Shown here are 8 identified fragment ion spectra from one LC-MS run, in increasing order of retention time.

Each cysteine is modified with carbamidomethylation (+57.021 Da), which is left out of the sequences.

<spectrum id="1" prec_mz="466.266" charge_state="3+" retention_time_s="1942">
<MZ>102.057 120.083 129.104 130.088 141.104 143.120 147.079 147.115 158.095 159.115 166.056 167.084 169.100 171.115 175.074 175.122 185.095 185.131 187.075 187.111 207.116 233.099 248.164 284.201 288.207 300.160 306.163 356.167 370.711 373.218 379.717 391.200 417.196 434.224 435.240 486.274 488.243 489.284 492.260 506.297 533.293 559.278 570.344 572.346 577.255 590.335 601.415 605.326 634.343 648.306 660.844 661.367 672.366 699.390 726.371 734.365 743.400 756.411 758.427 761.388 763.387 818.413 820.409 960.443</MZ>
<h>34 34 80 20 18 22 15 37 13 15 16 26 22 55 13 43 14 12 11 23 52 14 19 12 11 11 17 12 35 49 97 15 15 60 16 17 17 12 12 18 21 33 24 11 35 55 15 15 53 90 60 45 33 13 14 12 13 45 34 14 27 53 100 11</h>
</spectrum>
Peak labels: 147.115 y1; 726.371 y5; 492.260 y8++; 572.346 b6; 130.088 y1-NH3; 120.083 immonium F
Proposed peptides:
1) KSVVTGVEM[Oxidation]FRK	90%
Matched intensity: 7%; Protein: Elongation factor Tu (tuf, A0A1D2KGU1); Order not shown by the fragments: K1-V4, T5-G6, E8-R11

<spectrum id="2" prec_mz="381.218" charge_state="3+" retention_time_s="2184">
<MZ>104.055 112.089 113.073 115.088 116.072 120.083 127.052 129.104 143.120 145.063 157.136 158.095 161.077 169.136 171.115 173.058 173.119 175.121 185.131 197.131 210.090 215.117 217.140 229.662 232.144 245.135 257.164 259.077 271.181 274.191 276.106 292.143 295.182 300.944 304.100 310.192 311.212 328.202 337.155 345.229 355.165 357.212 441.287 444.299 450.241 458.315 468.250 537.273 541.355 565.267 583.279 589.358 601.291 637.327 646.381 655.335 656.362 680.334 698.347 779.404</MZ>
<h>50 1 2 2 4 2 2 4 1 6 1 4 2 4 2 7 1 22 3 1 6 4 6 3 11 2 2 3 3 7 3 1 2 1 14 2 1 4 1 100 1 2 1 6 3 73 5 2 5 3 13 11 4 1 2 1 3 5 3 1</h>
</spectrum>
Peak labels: 175.121 y1; 232.144 y2; 345.229 y3; 173.119 y3++; 444.299 y4; 541.355 y5; 271.181 y5++; 601.291 b5; 698.347 b6; 158.095 y1-NH3; 215.117 y2-NH3; 328.202 y3-NH3; 355.165 b3-H2O; 468.250 b4-H2O; 583.279 b5-H2O; 292.143 b5-H2O++; 680.334 b6-H2O; 779.404 b7-H2O; 143.120 int IG-CO; 169.136 int PV-CO; 171.115 int IG; 197.131 int PV; 112.089 immonium R-NH3
Proposed peptides:
1) EDKLDPVIGR	99%
Matched intensity: 46%; Order not shown by the fragments: E1-D5
Probable co-eluting peptide: DGMIAVR [z=2] - 173.058 b2; 274.191 y2; 304.100 b3; 458.315 y4; 589.358 y5; 646.381 y6

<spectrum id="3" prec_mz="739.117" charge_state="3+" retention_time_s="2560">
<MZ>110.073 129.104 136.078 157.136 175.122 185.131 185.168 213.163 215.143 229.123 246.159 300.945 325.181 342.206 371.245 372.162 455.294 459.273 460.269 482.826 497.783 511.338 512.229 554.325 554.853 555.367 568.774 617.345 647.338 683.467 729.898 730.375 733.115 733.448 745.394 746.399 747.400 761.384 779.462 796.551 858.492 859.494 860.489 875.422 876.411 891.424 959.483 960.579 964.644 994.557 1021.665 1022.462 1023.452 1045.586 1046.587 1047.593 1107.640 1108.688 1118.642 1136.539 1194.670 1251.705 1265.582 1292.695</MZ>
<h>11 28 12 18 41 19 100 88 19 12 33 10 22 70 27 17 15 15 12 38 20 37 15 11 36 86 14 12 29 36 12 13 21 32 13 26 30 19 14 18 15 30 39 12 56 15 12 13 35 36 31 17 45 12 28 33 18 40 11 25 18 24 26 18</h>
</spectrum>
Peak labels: 175.122 y1; 555.367 y5; 683.467 y6; 796.551 y7; 964.644 y9; 482.826 y9++; 1021.665 y10; 511.338 y10++; 554.853 y11++; 779.462 b7; 994.557 b10; 497.783 b10++; 1107.640 b11; 554.325 b11++; 1194.670 b12; 1251.705 b13; 460.269 b9-H2O++; 617.345 b13-H2O++; 733.115 precursor-H2O+++; 733.448 precursor-NH3+++
Proposed peptides:
1) RPVIANQTGGLSGPAIKPVAIR	90%
Matched intensity: 34%; Protein: Dihydroorotate dehydrogenase (pyrD, A0A1D2LED0); Order not shown by the fragments: R1-Q7, T8-G10, P14-A15, P18-I21

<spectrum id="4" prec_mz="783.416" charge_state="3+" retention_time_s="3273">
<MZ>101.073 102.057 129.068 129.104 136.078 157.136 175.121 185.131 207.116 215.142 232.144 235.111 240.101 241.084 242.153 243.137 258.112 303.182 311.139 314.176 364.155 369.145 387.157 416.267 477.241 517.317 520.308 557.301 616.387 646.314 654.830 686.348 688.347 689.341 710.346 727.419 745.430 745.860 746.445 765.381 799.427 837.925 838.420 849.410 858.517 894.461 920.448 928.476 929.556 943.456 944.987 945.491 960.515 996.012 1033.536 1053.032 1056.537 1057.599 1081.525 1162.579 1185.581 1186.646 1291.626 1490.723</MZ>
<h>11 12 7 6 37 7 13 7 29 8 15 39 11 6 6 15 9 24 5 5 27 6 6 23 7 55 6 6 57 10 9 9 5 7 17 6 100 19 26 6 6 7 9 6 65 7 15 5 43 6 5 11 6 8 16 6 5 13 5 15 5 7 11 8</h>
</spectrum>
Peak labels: 175.121 y1; 232.144 y2; 303.182 y3; 416.267 y4; 517.317 y5; 616.387 y6; 745.430 y7; 858.517 y8; 929.556 y9; 235.111 b2; 364.155 b3; 477.241 b4; 849.410 b7; 920.448 b8; 1033.536 b9; 1162.579 b10; 1291.626 b11; 646.314 b11++; 710.346 b12++; 1490.723 b13; 745.860 b13++; 727.419 y7-H2O; 520.308 y10-H2O++; 207.116 a2; 129.068 int AG; 157.136 int AL-CO; 185.131 int AL; 215.142 int TI; 240.101 int EQ-H2O; 242.153 int IAG; 243.137 int EI; 258.112 int EQ; 314.176 int AEI; 369.145 int EEQ-H2O; 387.157 int EEQ; 101.073 immonium Q; 102.057 immonium E; 136.078 immonium Y
Proposed peptides:
1) YAEIDKEALEEQAIEVTIAGR	99%
Matched intensity: 80%; Protein: Lysine--tRNA ligase (lysS, A0A291BXU3); Order not shown by the fragments: Y1-A2, D5-E7

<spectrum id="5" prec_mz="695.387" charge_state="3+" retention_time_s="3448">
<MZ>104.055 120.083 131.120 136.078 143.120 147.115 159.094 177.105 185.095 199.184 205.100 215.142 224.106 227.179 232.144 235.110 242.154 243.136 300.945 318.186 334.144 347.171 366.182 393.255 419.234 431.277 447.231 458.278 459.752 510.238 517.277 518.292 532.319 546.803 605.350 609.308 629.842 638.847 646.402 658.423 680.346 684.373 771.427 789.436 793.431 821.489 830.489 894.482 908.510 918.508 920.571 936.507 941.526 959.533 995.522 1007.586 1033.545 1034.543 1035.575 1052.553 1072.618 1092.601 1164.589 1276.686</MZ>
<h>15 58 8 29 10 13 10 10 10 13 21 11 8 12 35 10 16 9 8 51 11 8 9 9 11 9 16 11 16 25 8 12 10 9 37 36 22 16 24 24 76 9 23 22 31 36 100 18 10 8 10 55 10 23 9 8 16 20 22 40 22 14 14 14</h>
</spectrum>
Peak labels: 147.115 y1; 658.423 y6; 821.489 y7; 242.154 b2; 1033.545 b9; 517.277 b9++; 1164.589 b10; 104.055 immonium M; 136.078 immonium Y; 1034.543 b9 M+1
Proposed peptides:
1) IQVEHPVTEMVYGIDLIK	90%
Matched intensity: 15%; Protein: Biotin carboxylase (accC, A0A2X0Q9Z0); Order not shown by the fragments: I1-Q2, V3-E9, G13-I17
Probable co-eluting peptide: RSTIFPSFVGTTIAVYDGR [z=3] - 232.144 y2; 347.171 y3; 458.278 b4; 510.238 y4; 605.350 b5; 609.308 y5; 680.346 y6; 789.436 b7; 793.431 y7; 894.482 y8; 936.507 b8; 1035.575 b9; 1052.553 y10; 1092.601 b10

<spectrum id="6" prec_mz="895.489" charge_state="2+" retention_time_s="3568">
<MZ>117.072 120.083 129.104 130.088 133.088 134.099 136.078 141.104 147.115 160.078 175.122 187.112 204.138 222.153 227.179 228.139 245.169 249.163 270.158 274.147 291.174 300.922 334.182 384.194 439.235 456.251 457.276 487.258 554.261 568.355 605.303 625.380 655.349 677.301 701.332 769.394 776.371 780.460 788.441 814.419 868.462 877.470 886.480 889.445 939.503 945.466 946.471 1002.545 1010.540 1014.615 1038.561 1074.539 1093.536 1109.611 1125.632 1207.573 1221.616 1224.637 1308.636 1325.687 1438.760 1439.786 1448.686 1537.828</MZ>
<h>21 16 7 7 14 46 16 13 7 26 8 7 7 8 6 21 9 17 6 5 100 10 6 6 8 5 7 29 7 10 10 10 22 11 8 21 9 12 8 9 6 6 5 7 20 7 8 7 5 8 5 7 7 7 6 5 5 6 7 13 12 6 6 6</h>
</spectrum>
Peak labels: 147.115 y1; 204.138 y2; 568.355 y6; 625.380 y7; 788.441 y8; 1014.615 y10; 677.301 b6; 776.371 b7; 889.445 b8; 1002.545 b9; 129.104 y1-H2O; 130.088 y1-NH3; 187.112 y2-NH3; 886.480 precursor-H2O++; 136.078 immonium Y
Proposed peptides:
1) [Gln->pyro-Glu]-QEALDHVLLYGPPGLGK	90%
Matched intensity: 17%; Protein: Holliday junction branch migration complex subunit RuvB (ruvB, A0A1D2KC19); Order not shown by the fragments: Q1-H6, P12-L15
Probable co-eluting peptide: YLGM[Oxidation]TNFMLFDTYR [z=2] - 175.122 y1; 334.182 b3; 439.235 y3; 701.332 y5; 814.419 y6; 945.466 y7

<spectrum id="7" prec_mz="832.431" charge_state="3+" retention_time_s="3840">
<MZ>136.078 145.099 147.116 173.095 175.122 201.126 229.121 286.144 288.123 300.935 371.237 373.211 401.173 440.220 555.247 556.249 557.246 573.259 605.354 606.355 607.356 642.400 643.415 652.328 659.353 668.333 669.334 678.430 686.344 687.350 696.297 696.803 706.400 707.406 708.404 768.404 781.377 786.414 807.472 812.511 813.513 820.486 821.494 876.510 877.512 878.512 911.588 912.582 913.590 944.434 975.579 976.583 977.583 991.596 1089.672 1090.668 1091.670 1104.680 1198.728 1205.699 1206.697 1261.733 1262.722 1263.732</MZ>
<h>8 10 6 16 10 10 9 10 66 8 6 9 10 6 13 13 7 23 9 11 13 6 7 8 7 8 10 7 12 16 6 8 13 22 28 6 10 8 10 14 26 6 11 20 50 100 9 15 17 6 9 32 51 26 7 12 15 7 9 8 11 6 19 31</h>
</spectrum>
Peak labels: 147.116 y1; 678.430 y6; 807.472 y7; 878.512 y8; 991.596 y9; 1104.680 y10; 652.328 b6; 781.377 b7; 944.434 b8; 696.297 b12++; 136.078 immonium Y; 696.803 b12++ M+1
Proposed peptides:
1) MVHNGIEYGDM[Oxidation]QLIAEAYALLK	90%
Matched intensity: 21%; Protein: 6-phosphogluconate dehydrogenase, decarboxylating (gndA, A0A1D2LDY5); Order not shown by the fragments: M1-I6, G9-Q12, A17-L21
Probable co-eluting peptide: TADLGDIVGITGLLM[Oxidation]R [z=2] - 173.095 b2; 175.122 y1; 288.123 b3; 573.259 b6; 605.354 y5; 686.344 b7; 706.400 y6; 876.510 y8; 975.579 y9

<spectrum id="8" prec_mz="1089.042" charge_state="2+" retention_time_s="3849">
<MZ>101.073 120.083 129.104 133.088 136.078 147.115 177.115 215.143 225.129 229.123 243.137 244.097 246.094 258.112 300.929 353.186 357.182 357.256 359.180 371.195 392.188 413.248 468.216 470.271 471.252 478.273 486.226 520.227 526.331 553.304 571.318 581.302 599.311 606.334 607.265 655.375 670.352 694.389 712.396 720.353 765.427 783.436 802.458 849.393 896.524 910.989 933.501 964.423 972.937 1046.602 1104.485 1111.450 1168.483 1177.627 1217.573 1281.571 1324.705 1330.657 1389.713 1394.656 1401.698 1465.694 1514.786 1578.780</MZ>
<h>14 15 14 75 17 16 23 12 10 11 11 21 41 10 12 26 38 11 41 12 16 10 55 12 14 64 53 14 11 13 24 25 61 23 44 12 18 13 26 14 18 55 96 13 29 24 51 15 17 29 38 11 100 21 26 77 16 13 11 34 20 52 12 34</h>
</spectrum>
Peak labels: 147.115 y1; 520.227 y4; 607.265 y5; 720.353 y6; 849.393 y7; 964.423 y8; 1168.483 y10; 1281.571 y11; 1394.656 y12; 1465.694 y13; 1578.780 y14; 243.137 b2; 371.195 b3; 486.226 b4; 599.311 b5; 712.396 b6; 783.436 b7; 896.524 b8; 129.104 y1-H2O; 1104.485 y10-CH4SO; 1217.573 y11-CH4SO; 1330.657 y12-CH4SO; 1401.698 y13-CH4SO; 1514.786 y14-CH4SO; 225.129 b2-H2O; 353.186 b3-H2O; 468.216 b4-H2O; 581.302 b5-H2O; 694.389 b6-H2O; 765.427 b7-H2O; 215.143 a2; 571.318 a5; 229.123 int DI; 244.097 int QD; 357.182 int LQD; 413.248 int DIIA; 101.073 immonium Q
Proposed peptides:
1) ELQDIIAILGM[Oxidation]DEISDEEK	99%
Matched intensity: 60%; Protein: ATP synthase subunit beta (atpD, A0A2X0QPK8); Order not shown by the fragments: E1-L2, G10-M11, D16-E18

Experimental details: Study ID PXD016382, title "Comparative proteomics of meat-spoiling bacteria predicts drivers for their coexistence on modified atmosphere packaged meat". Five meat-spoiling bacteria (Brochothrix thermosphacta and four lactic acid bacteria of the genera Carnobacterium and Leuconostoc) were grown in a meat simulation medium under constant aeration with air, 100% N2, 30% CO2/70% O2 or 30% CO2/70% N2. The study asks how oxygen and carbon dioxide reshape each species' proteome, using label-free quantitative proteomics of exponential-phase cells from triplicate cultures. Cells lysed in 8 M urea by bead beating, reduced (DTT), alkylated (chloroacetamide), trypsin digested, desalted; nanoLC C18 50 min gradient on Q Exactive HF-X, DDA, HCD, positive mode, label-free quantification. Enzyme used for proteolysis: trypsin. Fragment spectra were generated by HCD and measured on Q Exactive HF-X.